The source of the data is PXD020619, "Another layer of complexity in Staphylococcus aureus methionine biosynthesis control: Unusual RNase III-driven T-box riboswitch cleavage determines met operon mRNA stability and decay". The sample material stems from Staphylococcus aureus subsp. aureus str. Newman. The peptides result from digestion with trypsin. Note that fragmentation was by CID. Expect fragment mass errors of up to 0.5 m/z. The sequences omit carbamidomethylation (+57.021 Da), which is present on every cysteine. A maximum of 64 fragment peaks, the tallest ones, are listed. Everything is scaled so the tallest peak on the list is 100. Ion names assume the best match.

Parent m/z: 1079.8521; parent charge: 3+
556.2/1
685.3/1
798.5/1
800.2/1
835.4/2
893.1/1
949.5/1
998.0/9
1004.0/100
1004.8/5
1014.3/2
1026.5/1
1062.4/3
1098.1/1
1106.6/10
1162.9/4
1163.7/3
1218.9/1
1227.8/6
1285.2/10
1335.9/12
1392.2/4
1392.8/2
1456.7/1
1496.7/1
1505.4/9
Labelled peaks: 1014.3 (y17^2) | 1106.6 (y19^2) | 1162.9 (y20^2) | 1227.8 (y21^2) | 1285.2 (y22^2) | 1335.9 (y23^2) | 1392.2 (y24^2) | 1505.4 (y26^2) | 1004.0 (y26^3) | 1026.5 (b9) | 998.0 (y26-18^3)
Matches:
* EVPELTDEIANELDAEANTVDEYK[Label:13C(6)15N(2)]ENLR[Label:13C(6)15N(4)] (prob. 0.90)
Modified residues: a heavy SILAC label on K24 and a heavy SILAC label on R28; Monoisotopic mass: 3236.5327 Da; Bonds covered: 8 of 27; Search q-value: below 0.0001; Precursor neutral mass: 3236.534 Da; Order taken from the database: E1-V2, P3-E4, A10-N11, E12-R28